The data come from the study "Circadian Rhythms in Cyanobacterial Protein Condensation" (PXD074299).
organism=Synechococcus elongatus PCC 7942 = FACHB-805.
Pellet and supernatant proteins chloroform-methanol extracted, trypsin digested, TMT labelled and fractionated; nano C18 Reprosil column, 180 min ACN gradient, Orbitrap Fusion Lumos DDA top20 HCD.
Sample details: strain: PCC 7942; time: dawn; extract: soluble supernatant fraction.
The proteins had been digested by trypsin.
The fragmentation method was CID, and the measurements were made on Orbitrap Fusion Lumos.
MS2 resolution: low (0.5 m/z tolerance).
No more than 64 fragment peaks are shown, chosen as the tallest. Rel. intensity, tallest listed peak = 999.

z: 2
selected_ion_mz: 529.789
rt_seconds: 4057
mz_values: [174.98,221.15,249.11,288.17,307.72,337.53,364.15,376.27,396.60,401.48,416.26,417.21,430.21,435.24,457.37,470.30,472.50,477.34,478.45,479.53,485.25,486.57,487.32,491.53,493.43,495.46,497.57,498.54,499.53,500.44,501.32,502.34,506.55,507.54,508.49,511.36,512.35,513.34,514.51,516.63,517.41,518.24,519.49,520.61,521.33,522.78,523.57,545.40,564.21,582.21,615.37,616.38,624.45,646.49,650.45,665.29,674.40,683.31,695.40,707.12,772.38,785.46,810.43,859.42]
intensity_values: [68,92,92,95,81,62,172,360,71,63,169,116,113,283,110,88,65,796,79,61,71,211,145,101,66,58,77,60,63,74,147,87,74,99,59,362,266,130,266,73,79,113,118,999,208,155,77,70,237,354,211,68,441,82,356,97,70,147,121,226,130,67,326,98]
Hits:
1. TFDAFTK[TMT6plex]	99%
Modifications: a TMT 6/10/11-plex tag on K7 | Molecular formula: C47[13C]4H76N9[15N]O14 | Calculated monoisotopic mass: 1057.5647 Da | Matched intensity: 44% | Bonds covered: 5 of 6 | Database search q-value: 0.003
Assignments: 221.15 -> a_2 | 249.11 -> b_2 | 364.15 -> b_3 | 376.27 -> y_1 | 435.24 -> b_4 | 477.34 -> y_2 | 478.45 -> y_2 isotope | 520.61 -> parent-H2O 2+ | 564.21 -> b_5-H2O | 582.21 -> b_5 | 624.45 -> y_3 | 665.29 -> b_6-H2O | 683.31 -> b_6 | 695.40 -> y_4 | 810.43 -> y_5